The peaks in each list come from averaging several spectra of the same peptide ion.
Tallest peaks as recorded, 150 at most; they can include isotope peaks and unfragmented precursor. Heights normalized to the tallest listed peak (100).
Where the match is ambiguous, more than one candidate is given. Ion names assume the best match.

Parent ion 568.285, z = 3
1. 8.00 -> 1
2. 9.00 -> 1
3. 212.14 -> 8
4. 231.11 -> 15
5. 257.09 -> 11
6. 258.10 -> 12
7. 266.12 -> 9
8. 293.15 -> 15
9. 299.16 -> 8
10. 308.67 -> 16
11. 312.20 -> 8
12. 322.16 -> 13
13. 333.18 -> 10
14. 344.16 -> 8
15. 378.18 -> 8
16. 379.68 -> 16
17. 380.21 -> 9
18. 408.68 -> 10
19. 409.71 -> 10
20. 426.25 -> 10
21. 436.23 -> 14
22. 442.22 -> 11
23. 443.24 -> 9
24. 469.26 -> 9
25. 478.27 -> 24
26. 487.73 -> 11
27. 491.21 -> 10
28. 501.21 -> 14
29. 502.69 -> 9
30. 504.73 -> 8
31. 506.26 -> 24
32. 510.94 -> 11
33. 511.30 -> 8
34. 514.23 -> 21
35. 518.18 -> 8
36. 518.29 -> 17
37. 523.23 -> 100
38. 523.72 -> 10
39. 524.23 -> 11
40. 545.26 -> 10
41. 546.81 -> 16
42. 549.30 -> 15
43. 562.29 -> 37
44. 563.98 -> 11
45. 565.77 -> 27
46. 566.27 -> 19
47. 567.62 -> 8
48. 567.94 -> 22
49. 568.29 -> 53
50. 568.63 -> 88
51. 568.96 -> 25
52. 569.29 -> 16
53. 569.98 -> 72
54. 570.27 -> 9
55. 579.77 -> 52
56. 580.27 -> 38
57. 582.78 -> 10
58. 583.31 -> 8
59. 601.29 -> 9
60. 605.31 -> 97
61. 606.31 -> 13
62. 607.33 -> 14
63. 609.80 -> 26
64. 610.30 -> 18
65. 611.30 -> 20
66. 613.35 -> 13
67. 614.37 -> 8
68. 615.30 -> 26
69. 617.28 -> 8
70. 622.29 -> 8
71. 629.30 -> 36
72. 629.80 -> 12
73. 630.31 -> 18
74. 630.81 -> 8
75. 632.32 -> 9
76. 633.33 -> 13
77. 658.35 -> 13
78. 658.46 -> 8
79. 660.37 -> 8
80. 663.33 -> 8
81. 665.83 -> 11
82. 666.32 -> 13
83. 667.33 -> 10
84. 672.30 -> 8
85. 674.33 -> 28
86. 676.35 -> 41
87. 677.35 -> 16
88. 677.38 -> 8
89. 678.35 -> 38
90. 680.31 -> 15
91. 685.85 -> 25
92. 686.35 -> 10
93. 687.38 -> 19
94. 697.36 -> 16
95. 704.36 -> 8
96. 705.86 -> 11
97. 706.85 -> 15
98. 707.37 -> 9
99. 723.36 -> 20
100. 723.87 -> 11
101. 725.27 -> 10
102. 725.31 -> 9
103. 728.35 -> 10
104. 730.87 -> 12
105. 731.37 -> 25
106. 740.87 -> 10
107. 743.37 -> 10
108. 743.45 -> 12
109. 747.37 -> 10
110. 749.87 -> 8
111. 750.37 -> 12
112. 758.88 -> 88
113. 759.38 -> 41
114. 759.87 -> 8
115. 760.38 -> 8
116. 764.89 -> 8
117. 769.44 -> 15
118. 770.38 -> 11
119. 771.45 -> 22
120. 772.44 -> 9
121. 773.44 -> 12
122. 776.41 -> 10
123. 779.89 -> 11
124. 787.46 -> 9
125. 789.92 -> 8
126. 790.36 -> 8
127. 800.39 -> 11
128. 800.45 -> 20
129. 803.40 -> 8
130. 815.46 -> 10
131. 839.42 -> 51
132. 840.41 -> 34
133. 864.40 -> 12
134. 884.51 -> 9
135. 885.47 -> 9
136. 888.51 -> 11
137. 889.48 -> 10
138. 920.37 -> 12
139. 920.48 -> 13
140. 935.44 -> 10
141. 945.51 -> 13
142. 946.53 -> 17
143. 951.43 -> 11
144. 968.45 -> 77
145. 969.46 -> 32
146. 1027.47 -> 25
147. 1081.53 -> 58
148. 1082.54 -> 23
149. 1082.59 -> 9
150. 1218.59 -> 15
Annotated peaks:
518.29,y4
605.31,y5 +S
676.35,y6 +A
839.42,y7 +Y
968.45,y8 +E
1081.53,y9 +L
1218.59,y10 +H
609.80,y10++
723.36,y12++ +VQ
758.88,y13++ +A
258.10,b3 +DAA
622.29,b6 +VQH
864.40,b8 +LE
1027.47,b9 +Y
951.43,y8-NH3
601.29,y10-NH3++
749.87,y13-H2O++
750.37,y13-NH3++
436.23,int(AVQH)
478.27,int(VQHL)
606.31,y5 isotope
610.30,y10++ isotope
677.35,y6 isotope
723.87,y12++ isotope
759.38,y13++ isotope
759.87,y13++ 2nd isotope
760.38,y13++ 3rd isotope
840.41,y7 isotope
969.46,y8 isotope
1082.54,y9 isotope
Best candidate: DAAVQHLEYASTLER, secure
Molecular formula: C73H115N21O26
Bonds covered: 9 of 14
Source protein: Large ribosomal RNA subunit accumulation protein YCED homolog 1, chloroplastic (GRMZM2G433025, A0A1D6HQ92)

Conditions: Sample origin: Zea mays. The peptide ions were fragmented by CID.